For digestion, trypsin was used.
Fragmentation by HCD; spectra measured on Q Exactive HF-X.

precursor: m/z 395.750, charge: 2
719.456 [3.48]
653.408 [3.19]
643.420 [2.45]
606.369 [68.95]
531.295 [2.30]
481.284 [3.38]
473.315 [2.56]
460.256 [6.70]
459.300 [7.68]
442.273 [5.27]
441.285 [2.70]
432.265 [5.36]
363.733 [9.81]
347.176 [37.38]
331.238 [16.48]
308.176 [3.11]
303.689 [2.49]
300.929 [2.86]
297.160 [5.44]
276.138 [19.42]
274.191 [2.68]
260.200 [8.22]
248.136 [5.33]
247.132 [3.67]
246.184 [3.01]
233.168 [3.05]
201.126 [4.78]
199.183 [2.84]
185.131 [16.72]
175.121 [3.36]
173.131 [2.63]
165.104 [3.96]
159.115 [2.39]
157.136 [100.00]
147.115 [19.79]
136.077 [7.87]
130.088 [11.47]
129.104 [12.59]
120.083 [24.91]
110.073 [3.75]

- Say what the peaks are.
  147.115 is y1 +K | 260.200 is y2 +I | 331.238 is y3 +A | 459.300 is y4 +Q | 606.369 is y5 +F | 303.689 is y5++ | 719.456 is y6 +I | 185.131 is b2 +AI | 460.256 is b4 +FQ | 531.295 is b5 +A | 129.104 is y1-H2O | 130.088 is y1-NH3 | 441.285 is y4-H2O | 442.273 is y4-NH3 | 157.136 is a2 | 432.265 is a4 | 276.138 is int(FQ) | 347.176 is int(FQA) | 120.083 is immonium F

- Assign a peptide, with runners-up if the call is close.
  AIFQAIK (prob. 0.99)

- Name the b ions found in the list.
  b2, b4 and b5.